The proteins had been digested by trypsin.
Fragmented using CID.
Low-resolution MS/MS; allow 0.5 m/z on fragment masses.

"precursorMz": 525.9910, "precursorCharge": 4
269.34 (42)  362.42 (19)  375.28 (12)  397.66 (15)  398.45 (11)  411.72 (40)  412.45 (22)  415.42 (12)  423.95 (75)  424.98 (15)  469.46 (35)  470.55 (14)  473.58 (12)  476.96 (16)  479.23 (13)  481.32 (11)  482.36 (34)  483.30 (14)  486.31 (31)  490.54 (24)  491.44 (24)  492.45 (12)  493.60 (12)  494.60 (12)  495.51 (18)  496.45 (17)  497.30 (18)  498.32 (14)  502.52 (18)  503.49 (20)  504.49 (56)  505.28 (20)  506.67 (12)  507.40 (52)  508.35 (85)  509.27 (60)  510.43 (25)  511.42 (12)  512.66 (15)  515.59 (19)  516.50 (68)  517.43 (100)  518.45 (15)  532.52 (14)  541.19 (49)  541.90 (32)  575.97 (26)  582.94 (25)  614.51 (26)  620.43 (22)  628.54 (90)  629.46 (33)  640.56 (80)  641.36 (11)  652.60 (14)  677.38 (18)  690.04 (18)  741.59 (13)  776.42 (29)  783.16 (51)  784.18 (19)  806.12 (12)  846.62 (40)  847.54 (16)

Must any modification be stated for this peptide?
Affirmative: propionamide on C10.

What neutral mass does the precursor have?
The expression (m/z − 1.00728) × 4 evaluates to 2099.935 Da.

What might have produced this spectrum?
1. HRQDWVDSGC(pam)PEESKEK | 90%

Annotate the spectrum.
628.54 -> b10 2+, 640.56 -> y11 2+, 423.95 -> y7 2+, 783.16 -> y13 2+, 541.19 -> b9 2+, 269.34 -> b4 2+, 411.72 -> b6 2+, 846.62 -> y7, 469.46 -> b7 2+, 582.94 -> y10 2+, 620.43 -> y5, 362.42 -> b5 2+, 690.04 -> y12 2+, 847.54 -> y7 iso1, 512.66 -> b8 2+, 741.59 -> b12 2+, 806.12 -> b13 2+

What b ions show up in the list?
b4, b5, b6, b7, b8, b9, b10, b12 and b13.

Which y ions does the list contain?
y5, y7, y10, y11, y12 and y13.

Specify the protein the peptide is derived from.
Plexin domain-containing protein 2 (PLXDC2, Q6UX71), residues 362 to 378.

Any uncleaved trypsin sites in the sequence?
Yes; the enzyme missed 2, after R2 and K15.